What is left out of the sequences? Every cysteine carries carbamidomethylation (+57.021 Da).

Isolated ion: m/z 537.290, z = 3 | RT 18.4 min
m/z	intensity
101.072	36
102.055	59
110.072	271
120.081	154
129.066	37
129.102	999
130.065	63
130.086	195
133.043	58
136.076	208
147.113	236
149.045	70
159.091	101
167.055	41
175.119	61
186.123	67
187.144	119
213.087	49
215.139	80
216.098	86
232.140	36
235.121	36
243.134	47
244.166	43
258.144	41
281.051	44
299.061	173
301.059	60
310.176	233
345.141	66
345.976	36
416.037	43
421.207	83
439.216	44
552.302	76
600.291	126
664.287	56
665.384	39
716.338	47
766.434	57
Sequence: KTNEWGKTIIEYK
Assignment confidence: high, 99%
Modified residues: none
Chemical formula: C74H116N18O22
Explained intensity: 56%
Protein: Collagen alpha-2(I) chain (COL1A2, P08123)
What each peak is:
  102.055 imm E
  129.102 y1-H2O
  130.086 y1-NH3
  136.076 imm Y
  147.113 y1
  159.091 imm W
  310.176 y2
  345.141 internal-TNE
  421.207 y3-H2O
  439.216 y3
  552.302 y4
  665.384 y5
  716.338 b6
  766.434 y6

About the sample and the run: The sample comes from Homo sapiens. Conditions of this sample: material: cell culture supernatant; extract: secreted protein fraction; treatment: interleukin 1-beta; method: data-dependent LC-MS/MS, Q Exactive, label-free. Proteins were subjected to digestion with trypsin. These are HCD spectra.